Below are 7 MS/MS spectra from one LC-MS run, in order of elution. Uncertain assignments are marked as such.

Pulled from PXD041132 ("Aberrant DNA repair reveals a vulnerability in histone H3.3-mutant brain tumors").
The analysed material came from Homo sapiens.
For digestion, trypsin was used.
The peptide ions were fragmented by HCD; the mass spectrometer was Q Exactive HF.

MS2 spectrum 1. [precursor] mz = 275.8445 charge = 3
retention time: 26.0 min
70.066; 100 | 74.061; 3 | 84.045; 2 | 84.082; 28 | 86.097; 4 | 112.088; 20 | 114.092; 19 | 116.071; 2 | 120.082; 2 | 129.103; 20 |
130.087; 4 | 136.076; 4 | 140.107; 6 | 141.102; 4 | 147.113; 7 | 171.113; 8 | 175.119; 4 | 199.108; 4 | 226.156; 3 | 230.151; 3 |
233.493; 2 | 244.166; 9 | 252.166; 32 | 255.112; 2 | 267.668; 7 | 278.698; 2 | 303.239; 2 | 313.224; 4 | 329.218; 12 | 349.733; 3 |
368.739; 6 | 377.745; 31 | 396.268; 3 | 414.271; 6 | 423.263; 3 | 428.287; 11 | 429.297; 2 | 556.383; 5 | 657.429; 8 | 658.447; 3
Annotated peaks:
147.113	y1 +K
74.061	y1++
244.166	y2 +P
428.287	y3 +K[+56.0262]
556.383	y4 +K
278.698	y4++
657.429	y5 +T
329.218	y5++
377.745	y6++ +P
252.166	y6+++
129.103	y1-H2O
130.087	y1-NH3
226.156	y2-H2O
368.739	y6-H2O++
141.102	a2
171.113	internal-PT-CO
199.108	internal-PT
230.151	internal-TK
313.224	internal-KK[+56.0262]
414.271	internal-TKK[+56.0262]
70.066	Imm-P
84.082	Imm-K-NH3
Proposed sequence: APTKK[+56.0262]PK
Match probability: 85%
Modifications: propionylation on K5
Calculated monoisotopic mass: 824.5120 Da
Error: -0.4 ppm
Precursor neutral mass: 824.512 Da
Residues whose order the peaks leave open: none

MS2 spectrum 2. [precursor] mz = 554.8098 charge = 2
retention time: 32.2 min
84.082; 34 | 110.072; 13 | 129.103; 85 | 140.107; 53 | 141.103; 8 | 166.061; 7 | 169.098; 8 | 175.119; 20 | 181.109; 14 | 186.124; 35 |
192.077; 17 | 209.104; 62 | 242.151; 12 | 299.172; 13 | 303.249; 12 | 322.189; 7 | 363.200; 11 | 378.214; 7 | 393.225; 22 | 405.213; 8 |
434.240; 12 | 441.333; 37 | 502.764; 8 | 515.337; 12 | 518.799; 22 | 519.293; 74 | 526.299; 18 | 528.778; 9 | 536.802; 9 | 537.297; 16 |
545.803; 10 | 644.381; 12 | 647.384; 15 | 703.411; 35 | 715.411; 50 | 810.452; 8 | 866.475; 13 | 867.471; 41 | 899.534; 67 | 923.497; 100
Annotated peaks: no ion series assigned
Proposed sequence: not identified
Precursor neutral mass: 1107.605 Da

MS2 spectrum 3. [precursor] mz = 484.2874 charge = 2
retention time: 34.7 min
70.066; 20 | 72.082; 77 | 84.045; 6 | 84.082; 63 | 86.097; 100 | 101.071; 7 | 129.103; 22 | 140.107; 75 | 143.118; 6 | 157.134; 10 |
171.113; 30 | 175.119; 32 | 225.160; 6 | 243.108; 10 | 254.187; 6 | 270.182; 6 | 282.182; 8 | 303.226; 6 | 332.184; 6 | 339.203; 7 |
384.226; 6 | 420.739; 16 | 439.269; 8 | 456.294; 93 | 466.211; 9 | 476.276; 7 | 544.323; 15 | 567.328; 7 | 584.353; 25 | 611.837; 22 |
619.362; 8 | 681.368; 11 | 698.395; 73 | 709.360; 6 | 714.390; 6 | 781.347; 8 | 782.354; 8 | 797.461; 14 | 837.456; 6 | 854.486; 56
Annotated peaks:
175.119	y1 +R
456.294	y3 +PK[+56.0262]
584.353	y4 +Q
698.395	y5 +N
797.461	y6 +V
854.486	y7 +G
171.113	b2 +IG
270.182	b3 +V
384.226	b4 +N
439.269	y3-NH3
567.328	y4-NH3
681.368	y5-NH3
837.456	y7-NH3
143.118	a2
243.108	internal-NQ
254.187	internal-PK[+56.0262]-CO
282.182	internal-PK[+56.0262]
70.066	Imm-P
72.082	Imm-V
84.045	Imm-Q-NH3
86.097	Imm-L/I
101.071	Imm-Q
Proposed sequence: IGVNQPK[+56.0262]R
Match probability: 90%
Modifications: propionylation on K7
Calculated monoisotopic mass: 966.5611 Da
Error: -0.8 ppm
Precursor neutral mass: 966.560 Da
Residues whose order the peaks leave open: P6-K7

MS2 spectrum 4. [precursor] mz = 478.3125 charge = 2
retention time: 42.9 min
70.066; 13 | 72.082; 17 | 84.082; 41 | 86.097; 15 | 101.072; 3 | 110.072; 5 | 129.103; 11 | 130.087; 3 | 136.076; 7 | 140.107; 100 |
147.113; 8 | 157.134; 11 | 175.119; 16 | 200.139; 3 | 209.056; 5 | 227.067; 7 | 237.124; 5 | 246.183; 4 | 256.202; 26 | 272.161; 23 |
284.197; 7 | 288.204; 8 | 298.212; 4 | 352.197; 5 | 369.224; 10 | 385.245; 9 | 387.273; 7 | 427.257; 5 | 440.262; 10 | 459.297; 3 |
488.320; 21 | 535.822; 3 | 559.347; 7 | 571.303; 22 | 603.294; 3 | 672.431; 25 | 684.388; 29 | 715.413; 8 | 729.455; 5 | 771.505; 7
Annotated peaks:
147.113	y1 +K
246.183	y2 +V
559.347	y4 +K[+56.0262]E
672.431	y5 +I
771.505	y6 +V
284.197	b2 +K[+56.0262]V
129.103	y1-H2O
130.087	y1-NH3
157.134	a1
256.202	a2
427.257	internal-IK[+56.0262]E
72.082	Imm-V
84.082	Imm-K-NH3
86.097	Imm-L/I
Proposed sequence: K[+56.0262]VIK[+56.0262]EVK
Match probability: 75%
Precursor neutral mass: 954.610 Da

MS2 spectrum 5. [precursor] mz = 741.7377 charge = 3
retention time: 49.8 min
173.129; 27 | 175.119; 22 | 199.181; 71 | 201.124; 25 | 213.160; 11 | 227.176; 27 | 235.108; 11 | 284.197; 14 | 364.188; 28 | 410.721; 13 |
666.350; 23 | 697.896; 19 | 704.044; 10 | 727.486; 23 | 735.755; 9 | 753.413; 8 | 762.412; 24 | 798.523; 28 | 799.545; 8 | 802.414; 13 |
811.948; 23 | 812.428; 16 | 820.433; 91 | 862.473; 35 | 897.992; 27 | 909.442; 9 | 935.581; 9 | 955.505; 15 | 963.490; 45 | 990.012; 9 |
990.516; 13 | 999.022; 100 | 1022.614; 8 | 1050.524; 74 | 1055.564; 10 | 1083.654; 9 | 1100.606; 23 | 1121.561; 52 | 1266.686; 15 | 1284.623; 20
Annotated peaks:
175.119	y1 +R
727.486	y6
798.523	y7 +A
935.581	y8 +H
1022.614	y9 +S
1266.686	y11 +DE
697.896	y12++ +K
762.412	y13++ +E
811.948	y14++ +V
862.473	y15++ +T
897.992	y16++ +A
955.505	y17++ +D
999.022	y18++ +S
666.350	y18+++
1055.564	y19++ +L
704.044	y19+++
227.176	b2 +LL
753.413	y13-H2O++
990.012	y18-H2O++
990.516	y18-NH3++
199.181	a2
173.129	internal-LS-CO
201.124	internal-LS
213.160	internal-VL
284.197	internal-K[+56.0262]V
Proposed sequence: LLSDATVEKDESHAGK[+56.0262]VVLR
Match probability: 80%
Precursor neutral mass: 2222.191 Da

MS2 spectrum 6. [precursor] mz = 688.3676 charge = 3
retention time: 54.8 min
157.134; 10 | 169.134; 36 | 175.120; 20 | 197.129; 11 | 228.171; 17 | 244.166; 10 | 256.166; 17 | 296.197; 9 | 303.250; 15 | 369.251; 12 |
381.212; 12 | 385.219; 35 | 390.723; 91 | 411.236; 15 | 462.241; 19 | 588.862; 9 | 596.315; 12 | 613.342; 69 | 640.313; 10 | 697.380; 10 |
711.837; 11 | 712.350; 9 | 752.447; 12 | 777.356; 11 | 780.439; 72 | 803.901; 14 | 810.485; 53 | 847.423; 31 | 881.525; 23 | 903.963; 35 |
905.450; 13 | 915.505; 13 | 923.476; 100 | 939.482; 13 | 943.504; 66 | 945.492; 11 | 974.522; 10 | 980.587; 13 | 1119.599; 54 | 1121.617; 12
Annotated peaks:
697.380	y5
923.476	y7 +PE
462.241	y7++
1119.599	y9 +PV
385.219	b3 +RLD
596.315	b5 +PN
780.439	b6 +K[+56.0262]
390.723	b6++
943.504	b7 +Y
1121.617	b9-H2O
752.447	a6
915.505	a7
169.134	internal-PV-CO
197.129	internal-PV
640.313	internal-PENWL
Proposed sequence: RLDPNK[+56.0262]YPVPENWLHK isolated at M+1
Match probability: 40%
Precursor neutral mass: 2062.081 Da (M+1 peak)

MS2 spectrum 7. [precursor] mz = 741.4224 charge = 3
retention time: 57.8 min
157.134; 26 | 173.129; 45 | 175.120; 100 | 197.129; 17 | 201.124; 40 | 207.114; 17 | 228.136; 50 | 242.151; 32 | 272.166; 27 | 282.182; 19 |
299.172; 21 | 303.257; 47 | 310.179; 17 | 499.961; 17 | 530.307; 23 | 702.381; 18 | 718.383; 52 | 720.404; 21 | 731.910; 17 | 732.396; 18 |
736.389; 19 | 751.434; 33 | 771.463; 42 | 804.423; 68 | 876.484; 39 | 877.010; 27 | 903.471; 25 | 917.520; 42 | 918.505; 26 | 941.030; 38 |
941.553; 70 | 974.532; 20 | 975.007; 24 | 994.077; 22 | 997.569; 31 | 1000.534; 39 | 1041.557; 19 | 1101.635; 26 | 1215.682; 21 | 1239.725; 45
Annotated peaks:
175.120	y1 +R
804.423	y7
917.520	y8 +L
1101.635	y9 +K[+56.0262]
751.434	y13++
941.030	y16++ +EHI
997.569	y17++ +I
228.136	b2 +VQ
720.404	b6
Proposed sequence: VQIEHISSLIK[+56.0262]LSKADVER isolated at M+1
Match probability: 40%
Precursor neutral mass: 2221.245 Da (M+1 peak)